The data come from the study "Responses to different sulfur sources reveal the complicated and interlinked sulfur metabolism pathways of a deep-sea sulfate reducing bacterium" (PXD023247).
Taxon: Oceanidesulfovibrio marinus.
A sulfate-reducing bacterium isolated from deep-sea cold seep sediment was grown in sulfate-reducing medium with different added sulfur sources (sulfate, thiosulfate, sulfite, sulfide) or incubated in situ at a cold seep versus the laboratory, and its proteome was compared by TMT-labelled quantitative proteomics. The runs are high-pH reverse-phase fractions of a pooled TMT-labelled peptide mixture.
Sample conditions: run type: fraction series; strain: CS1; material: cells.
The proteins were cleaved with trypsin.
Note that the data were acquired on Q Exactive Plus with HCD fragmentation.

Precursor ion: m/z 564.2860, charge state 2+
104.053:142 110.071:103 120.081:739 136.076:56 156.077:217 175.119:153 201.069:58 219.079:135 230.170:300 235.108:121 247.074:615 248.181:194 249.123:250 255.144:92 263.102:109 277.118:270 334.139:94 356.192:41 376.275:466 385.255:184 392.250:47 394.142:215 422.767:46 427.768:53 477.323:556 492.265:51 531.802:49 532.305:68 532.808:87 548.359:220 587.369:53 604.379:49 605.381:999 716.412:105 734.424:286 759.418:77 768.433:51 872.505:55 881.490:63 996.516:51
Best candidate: MDFEGATK[+229.1629]
ID confidence: 99%
Bonds covered: 7 of 7; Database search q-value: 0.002; From protein: Branched-chain amino acid ABC transporter substrate-binding protein (DQK91_04950, A0A6P1ZNW6); Location: 334-341; Neutral mass: 1126.557 Da
Ions assigned:
605.381  y4
120.081  Imm-F
247.074  b2
477.323  y2
376.275  y1
230.170  cleaved tag
734.424  y5
277.118  FE internal
249.123  FE-CO internal
548.359  y3
394.142  b3
104.053  Imm-M
219.079  a2
235.108  DF-CO internal
263.102  DF internal
716.412  y5-H2O
334.139  FEG internal
881.490  y6
587.369  y4-H2O
996.516  y7